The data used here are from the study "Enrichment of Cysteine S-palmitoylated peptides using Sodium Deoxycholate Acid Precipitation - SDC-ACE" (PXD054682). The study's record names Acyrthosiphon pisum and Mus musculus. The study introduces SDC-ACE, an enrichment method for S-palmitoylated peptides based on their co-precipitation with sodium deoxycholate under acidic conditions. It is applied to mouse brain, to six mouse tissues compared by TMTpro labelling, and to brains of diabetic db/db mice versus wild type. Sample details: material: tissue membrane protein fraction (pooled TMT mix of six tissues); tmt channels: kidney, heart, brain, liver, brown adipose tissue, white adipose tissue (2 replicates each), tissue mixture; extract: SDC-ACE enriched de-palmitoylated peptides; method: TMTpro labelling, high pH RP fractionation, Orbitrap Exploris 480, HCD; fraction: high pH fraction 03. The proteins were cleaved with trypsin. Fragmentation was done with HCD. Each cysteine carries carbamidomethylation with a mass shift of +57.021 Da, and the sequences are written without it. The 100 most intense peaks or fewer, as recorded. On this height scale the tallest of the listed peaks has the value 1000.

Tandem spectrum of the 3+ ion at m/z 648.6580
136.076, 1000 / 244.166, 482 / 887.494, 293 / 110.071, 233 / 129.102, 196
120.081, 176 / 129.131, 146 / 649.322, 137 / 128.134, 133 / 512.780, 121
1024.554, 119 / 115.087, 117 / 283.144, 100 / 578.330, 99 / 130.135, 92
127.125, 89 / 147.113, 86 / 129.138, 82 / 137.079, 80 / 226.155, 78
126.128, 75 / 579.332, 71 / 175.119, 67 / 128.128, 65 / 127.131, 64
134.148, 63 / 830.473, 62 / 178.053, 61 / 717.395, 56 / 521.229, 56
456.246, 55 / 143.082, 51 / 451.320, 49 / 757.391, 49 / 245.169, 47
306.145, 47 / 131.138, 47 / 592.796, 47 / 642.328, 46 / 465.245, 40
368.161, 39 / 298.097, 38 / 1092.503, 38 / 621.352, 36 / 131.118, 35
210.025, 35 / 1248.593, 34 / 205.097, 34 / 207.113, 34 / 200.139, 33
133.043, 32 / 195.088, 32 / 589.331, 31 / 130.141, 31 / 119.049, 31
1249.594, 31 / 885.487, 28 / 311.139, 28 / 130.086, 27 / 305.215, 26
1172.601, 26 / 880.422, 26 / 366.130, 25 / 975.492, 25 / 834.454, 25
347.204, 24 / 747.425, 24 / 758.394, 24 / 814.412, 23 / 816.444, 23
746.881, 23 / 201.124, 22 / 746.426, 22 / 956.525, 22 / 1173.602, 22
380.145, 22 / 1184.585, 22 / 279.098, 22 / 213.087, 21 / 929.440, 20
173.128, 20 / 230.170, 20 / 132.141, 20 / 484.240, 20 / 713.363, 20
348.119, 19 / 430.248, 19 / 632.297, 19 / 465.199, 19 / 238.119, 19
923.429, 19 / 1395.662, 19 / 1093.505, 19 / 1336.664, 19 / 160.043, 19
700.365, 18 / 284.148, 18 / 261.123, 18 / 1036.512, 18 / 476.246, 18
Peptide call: AAYFGVYDTAKGMLPDPK (99%)
Elemental formula: C90H134N20O26S | Explained intensity: 42% | Bond coverage: 10 of 17 | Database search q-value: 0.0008 | Neutral mass: 1942.952 Da
Peak annotations: Y immonium = 136.08; y2 = 244.17; y1-H2O = 129.10; F immonium = 120.08; a2 = 115.09; y1 = 147.11; Y immonium iso1 = 137.08; y2-H2O = 226.16; y4 = 456.25; b2 = 143.08; y7 = 757.39; y2 iso1 = 245.17; b3 = 306.15; YFG internal = 368.16; y8 = 885.49; y1-NH3 = 130.09; y11 = 1172.60; y7 iso1 = 758.39; y9 = 956.53; y11 iso1 = 1173.60; YDT internal = 380.15; KGML internal = 430.25; y6 = 700.37